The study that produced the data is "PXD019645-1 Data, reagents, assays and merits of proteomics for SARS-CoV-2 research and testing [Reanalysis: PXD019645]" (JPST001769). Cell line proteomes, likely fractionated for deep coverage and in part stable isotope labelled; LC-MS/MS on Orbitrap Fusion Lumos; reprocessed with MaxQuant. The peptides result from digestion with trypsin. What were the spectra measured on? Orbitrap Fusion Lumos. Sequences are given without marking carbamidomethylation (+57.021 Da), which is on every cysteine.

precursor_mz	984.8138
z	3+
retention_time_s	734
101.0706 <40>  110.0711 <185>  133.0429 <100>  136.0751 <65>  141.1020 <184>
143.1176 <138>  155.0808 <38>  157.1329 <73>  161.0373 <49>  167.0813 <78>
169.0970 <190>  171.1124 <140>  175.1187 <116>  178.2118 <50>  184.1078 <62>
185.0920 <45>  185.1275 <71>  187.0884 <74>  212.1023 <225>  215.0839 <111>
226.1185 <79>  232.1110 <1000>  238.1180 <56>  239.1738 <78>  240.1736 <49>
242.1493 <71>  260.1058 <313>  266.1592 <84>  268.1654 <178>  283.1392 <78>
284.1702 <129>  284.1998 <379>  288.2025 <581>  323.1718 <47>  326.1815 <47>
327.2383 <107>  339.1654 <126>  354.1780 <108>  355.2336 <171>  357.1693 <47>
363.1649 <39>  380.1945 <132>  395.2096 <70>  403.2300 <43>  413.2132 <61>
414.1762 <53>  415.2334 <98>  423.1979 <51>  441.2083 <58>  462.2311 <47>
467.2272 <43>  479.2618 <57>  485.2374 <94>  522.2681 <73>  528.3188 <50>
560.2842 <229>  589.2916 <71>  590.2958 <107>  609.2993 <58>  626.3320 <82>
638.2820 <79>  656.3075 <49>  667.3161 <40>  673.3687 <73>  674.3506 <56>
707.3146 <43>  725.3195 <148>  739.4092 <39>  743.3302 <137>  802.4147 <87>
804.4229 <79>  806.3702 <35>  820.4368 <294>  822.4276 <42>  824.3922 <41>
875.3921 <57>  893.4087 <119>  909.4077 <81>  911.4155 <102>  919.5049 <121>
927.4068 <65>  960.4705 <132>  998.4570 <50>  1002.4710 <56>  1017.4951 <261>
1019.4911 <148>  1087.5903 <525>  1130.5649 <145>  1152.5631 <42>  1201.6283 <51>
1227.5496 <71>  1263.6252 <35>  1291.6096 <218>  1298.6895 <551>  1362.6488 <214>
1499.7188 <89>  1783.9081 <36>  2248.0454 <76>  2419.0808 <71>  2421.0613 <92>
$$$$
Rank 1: CVPAPGAGASGGTSPSATQPNPAVFIFEHK
Reliability: strong
Other candidates: -
Modifications: only the fixed ones | Molecular formula: C130H198N36O41S | Monoisotopic mass: 2951.4236 Da | Error: -1.4 ppm | Bonds covered: 10 of 29 | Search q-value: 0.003 | Neutral mass: 2951.420 Da | Stretches of unproven order: C1-V2, P3-Q19, P22-A23, H29-K30
Peak assignments: {"y2": 284.1702, "y3": 413.2132, "y4": 560.2842, "y5": 673.3687, "y6": 820.4368, "y7": 919.5049, "y9": 1087.5903, "y10": 1201.6283, "y11": 1298.6895, "b2": 260.1058, "y2-H2O": 266.1592, "y3-H2O": 395.2096, "y6-H2O": 802.4147, "a1": 133.0429, "a2": 232.1110, "internal APG": 226.1185, "internal VPA": 268.1654, "internal NPA": 283.1392, "internal PAPG": 323.1718, "internal PGAGA": 354.1780, "internal PNPA": 380.1945, "internal FEH": 414.1762, "internal PAVF": 415.2334, "internal TQPN": 441.2083, "internal PNPAV": 479.2618, "internal PSATQ": 485.2374, "internal PAVFI": 528.3188, "internal PNPAVF": 626.3320, "immonium Q": 101.0706, "immonium H": 110.0711}